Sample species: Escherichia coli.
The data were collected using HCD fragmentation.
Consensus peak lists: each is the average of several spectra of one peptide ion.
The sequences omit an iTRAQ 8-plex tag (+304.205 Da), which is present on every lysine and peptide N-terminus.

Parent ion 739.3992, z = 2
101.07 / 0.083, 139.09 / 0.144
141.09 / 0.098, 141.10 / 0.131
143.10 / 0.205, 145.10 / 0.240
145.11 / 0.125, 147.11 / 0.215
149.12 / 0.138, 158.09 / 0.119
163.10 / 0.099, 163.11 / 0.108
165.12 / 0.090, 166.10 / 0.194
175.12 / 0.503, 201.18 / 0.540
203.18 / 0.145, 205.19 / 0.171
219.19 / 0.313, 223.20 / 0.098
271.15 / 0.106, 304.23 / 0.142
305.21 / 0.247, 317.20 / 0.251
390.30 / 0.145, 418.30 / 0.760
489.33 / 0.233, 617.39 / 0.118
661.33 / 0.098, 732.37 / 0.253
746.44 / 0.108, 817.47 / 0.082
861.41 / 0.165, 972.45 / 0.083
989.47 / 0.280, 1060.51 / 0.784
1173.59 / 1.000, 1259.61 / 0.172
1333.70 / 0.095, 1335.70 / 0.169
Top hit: LAQEASQEAAR
ID confidence: 99%
Chemical formula: C54[13C]7H104N19[15N]O22 | Protein: Energy-dependent translational throttle protein EttA (ettA, P0A9W3) | Protein positions: 255-265 | Taxon: Escherichia coli | Residues whose order the peaks leave open: S6-E8
Identified fragments: 1060.51 y10, 418.30 b1, 175.12 y1, 989.47 y9, 732.37 y7, 317.20 y3, 305.21 whole tag, 489.33 b2, 861.41 y8, 390.30 a1, 158.09 y1-NH3, 617.39 b3, 746.44 b4, 661.33 y6, 101.07 imm. Q, 972.45 y9-NH3, 817.47 b5